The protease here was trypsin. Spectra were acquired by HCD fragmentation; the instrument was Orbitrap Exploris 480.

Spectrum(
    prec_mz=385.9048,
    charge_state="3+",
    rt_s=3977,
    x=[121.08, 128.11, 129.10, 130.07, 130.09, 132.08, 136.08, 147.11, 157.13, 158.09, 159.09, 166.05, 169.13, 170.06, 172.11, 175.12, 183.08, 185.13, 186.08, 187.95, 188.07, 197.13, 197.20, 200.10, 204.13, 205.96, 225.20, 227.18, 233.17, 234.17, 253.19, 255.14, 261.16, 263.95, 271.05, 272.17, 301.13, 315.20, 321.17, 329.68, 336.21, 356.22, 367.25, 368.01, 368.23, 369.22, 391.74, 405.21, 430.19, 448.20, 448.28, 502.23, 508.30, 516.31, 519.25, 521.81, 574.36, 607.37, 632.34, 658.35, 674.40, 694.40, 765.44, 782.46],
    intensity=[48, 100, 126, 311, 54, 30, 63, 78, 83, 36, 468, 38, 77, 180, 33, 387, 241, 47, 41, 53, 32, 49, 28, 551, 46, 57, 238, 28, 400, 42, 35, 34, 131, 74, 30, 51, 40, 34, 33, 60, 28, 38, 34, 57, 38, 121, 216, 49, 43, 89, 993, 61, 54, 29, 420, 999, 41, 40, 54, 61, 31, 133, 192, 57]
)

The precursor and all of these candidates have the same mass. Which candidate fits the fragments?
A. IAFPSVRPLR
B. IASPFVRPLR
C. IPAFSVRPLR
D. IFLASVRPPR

Pick D, IFLASVRPPR. The matched b and y ions number 3 for A, 3 for B, 2 for C and 9 for D.

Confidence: 0.99
Fragment matches: 157.13 [int. LA-CO], 158.09 [y1-NH3], 175.12 [y1], 185.13 [int. LA], 233.17 [a2], 255.14 [y2-NH3], 261.16 [b2], 272.17 [y2], 356.22 [y6(2+)], 369.22 [y3], 391.74 [y7(2+)], 448.28 [y8(2+)], 508.30 [y4-NH3], 521.81 [y9(2+)], 607.37 [y5-NH3], 694.40 [y6-NH3], 765.44 [y7-NH3], 782.46 [y7]